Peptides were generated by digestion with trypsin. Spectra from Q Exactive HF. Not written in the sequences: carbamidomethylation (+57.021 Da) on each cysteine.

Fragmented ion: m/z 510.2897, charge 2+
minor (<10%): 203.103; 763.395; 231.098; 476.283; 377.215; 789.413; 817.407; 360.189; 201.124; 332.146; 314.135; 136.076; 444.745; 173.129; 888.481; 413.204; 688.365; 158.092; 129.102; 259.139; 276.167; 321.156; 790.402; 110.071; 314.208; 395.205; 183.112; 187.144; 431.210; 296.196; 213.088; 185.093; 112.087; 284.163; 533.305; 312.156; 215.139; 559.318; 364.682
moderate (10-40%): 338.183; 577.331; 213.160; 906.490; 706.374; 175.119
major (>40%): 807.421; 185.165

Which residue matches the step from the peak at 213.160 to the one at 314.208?
The difference is 101.048, which corresponds to threonine (T), residue mass 101.048.

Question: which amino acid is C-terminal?
Arginine (R)

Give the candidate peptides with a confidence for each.
  IVTETVTTR (high)

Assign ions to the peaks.
112.087 (imm R-17), 158.092 (y1-17), 173.129 (VT-28 internal), 175.119 (y1), 183.112 (VT-18 internal), 185.093 (TT-18 internal), 185.165 (a2), 201.124 (VT internal), 203.103 (TT internal), 213.088 (TE-18 internal), 213.160 (b2), 231.098 (TE internal), 259.139 (y2-17), 276.167 (y2), 296.196 (b3-18), 314.135 (TET-18 internal), 314.208 (b3), 332.146 (TET internal), 360.189 (y3-17), 377.215 (y3), 395.205 (y7-18^2+), 444.745 (y8-18^2+), 476.283 (y4), 559.318 (y5-18), 577.331 (y5), 688.365 (y6-18), 706.374 (y6), 789.413 (y7-18), 790.402 (y7-17), 807.421 (y7), 888.481 (y8-18), 906.490 (y8)

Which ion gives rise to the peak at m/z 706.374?
At m/z 706.374: y6, corresponding to the last 6 residues (ETVTTR), charge 1+.